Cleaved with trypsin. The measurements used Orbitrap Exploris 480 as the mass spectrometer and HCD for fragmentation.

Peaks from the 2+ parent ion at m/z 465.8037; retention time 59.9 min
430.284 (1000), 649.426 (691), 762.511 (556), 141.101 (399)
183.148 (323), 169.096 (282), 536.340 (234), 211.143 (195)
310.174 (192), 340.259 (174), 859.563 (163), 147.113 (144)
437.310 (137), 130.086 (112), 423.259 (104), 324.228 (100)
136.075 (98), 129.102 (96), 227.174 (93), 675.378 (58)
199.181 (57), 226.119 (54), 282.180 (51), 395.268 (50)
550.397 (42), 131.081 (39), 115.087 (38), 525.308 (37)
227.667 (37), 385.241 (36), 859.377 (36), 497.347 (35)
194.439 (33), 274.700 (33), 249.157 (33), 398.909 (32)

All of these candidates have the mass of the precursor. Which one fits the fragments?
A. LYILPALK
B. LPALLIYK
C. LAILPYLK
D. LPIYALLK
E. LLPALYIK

The peptide is LPALLIYK (B). Tally of matched b and y ions: 1 for A, 8 for B, 2 for C, 3 for D and 6 for E.

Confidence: 99%
Annotated peaks: 649.426 -> y5, 183.148 -> a2, 536.340 -> y4, 211.143 -> b2, 310.174 -> y2, 340.259 -> internal-LLI, 147.113 -> y1, 130.086 -> y1-NH3, 423.259 -> y3, 136.075 -> imm(Y), 129.102 -> y1-H2O, 282.180 -> b3, 395.268 -> b4